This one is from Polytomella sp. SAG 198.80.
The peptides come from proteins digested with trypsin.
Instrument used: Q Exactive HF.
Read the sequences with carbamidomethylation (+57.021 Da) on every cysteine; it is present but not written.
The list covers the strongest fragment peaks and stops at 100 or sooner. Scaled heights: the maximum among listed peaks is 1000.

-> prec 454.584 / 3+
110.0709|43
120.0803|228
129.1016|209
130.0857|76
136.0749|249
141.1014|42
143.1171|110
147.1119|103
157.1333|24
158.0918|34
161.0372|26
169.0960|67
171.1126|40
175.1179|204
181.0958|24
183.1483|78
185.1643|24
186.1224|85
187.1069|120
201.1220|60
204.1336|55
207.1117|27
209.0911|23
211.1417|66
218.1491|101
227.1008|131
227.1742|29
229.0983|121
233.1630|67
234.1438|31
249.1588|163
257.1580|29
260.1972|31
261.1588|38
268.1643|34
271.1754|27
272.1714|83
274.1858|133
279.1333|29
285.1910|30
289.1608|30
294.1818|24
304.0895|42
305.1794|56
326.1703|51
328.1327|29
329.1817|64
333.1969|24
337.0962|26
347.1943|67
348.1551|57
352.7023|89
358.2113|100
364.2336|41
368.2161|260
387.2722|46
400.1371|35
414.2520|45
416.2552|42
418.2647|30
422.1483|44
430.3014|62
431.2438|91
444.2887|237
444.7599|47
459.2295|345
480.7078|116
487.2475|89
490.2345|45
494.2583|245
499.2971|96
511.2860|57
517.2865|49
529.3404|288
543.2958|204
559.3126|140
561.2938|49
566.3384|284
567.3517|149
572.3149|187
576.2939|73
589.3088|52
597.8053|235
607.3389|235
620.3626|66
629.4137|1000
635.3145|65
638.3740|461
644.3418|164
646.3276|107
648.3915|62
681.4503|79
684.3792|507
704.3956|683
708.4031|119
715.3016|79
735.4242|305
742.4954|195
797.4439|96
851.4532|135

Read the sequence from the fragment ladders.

Precursor m/z = 454.584, charge = 3+, neutral mass = 1360.730 Da.

y series (read from the C-terminus; start 19.018, water plus a proton):
y1 147.1119: +128.0941 = K
y2 218.1491: +71.0372 = A
y3 347.1943: +129.0452 = E
y4 494.2583: +147.0640 = F
y5 607.3389: +113.0806 = L/I
y6 704.3956: +97.0567 = P
y7 851.4532: +147.0576 = F
From: last y ion; to: whole peptide (MH+); difference: 510.28 = a gap that this step does not resolve

Starting from a proton (1.007), the b series reads from the N-terminus:
b2 227.1008: +226.0935 = a gap, perhaps E + P
b3 326.1703: +99.0695 = V
b5 511.2860: +185.1157 = a gap, perhaps G + K

Result: [226.0935]V[185.1157]FPLFEAK, incomplete where a mass is shown. Leu and Ile weigh the same, so both are written L.

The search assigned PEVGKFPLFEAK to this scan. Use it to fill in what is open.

PE weighs 226.095, for the gap of 226.0935.
GK weighs 185.116, for the gap of 185.1157.
Total: 1360.739 Da calculated, 1360.730 Da from the precursor.

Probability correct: 0.99
Peak assignments: 120.0803 immonium F, 129.1016 y1-H2O, 130.0857 y1-NH3, 147.1119 y1, 201.1220 y2-NH3, 209.0911 b2-H2O, 218.1491 y2, 227.1008 b2, 326.1703 b3, 329.1817 y3-H2O, 347.1943 y3, 352.7023 y6^2, 494.2583 y4, 511.2860 b5, 607.3389 y5, 704.3956 y6, 851.4532 y7